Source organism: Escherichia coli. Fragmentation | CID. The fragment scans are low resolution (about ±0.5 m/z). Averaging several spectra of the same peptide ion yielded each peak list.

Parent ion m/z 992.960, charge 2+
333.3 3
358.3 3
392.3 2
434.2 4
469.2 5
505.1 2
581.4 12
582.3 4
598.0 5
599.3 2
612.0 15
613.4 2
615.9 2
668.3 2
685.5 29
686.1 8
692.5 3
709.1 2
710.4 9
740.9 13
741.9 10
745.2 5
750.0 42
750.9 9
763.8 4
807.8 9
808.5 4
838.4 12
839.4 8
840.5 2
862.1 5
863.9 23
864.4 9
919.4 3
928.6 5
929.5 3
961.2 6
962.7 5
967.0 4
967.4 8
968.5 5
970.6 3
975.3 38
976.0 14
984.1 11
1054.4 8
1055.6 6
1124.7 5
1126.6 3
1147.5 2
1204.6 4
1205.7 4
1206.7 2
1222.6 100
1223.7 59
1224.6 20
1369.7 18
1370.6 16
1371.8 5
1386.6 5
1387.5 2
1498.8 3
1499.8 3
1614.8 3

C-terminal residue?
Residue: arginine (R).

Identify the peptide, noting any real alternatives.
EELDEFPASEKEFTSAR, high, 99%

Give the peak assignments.
ion	m/z
y(3)	333.3
y(4)	434.2
b(4)-H2O	469.2
y(5)	581.4
y(5) iso1	582.3
y(11)^2	612.0
y(12)^2	685.5
y(6)	710.4
y(13)-H2O^2	740.9
b(6)-H2O	745.2
y(13)^2	750.0
y(14)^2	807.8
y(7)	838.4
y(7) iso1	839.4
y(15)^2	863.9
y(16)^2	928.6
y(8)	967.4
y(8) iso1	968.5
parent-H2O^2	984.1
y(9)	1054.4
y(9) iso1	1055.6
b(10)	1147.5
y(11)-H2O	1204.6
y(11)-NH3	1205.7
y(11)-NH3 iso1	1206.7
y(11)	1222.6
y(11) iso1	1223.7
y(12)	1369.7
y(12) iso1	1370.6
b(12)-H2O	1386.6
y(13)	1498.8
y(13) iso1	1499.8

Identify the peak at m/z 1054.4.
At m/z 1054.4: y(9), corresponding to the last 9 residues (SEKEFTSAR), charge 1+.

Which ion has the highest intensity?
Assignment for m/z 1222.6: y(11), i.e. the last 11 residues (PASEKEFTSAR), charge 1+.

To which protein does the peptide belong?
NAD-dependent dihydropyrimidine dehydrogenase subunit PreT (preT, P76440), residues 286 to 302.

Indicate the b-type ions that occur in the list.
b10.